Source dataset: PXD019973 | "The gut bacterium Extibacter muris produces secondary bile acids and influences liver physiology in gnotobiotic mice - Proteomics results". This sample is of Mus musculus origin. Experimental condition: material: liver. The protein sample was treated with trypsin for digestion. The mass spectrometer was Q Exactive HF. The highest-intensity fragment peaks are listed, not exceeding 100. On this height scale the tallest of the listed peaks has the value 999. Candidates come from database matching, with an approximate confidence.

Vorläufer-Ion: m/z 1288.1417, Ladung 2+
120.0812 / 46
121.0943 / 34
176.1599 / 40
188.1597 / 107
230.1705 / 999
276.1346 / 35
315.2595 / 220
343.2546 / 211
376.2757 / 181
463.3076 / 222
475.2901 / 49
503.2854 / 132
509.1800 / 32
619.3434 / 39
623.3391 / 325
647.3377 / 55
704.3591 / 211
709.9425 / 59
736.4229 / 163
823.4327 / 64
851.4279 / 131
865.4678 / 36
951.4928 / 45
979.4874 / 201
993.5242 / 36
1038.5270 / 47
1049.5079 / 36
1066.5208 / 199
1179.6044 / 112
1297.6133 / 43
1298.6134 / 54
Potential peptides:
  (+229.16)-LC(+57.02)GSGFQSIVSGC(+57.02)QEIC(+57.02)SK(+229.16)	almost certain, 99%
Error: +1.6 ppm
Intensity explained: 93%
Backbone bonds with an ion: 15 of 18
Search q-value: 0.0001
Species: Mus musculus
Residues the ladder does not order: G3-S4, S11-C13
Annotated peaks:
F immonium: 120.0812
cleaved tag: 230.1705
internal FQ: 276.1346
a1: 315.2595
b1: 343.2546
y1: 376.2757
y2: 463.3076
a2: 475.2901
b2: 503.2854
a4: 619.3434
y3: 623.3391
b4: 647.3377
b5: 704.3591
y4: 736.4229
a6: 823.4327
b6: 851.4279
y5: 865.4678
a7: 951.4928
b7: 979.4874
y6: 993.5242
a8: 1038.5270
b8: 1066.5208
b9: 1179.6044
y9: 1297.6133
y9 isotope: 1298.6134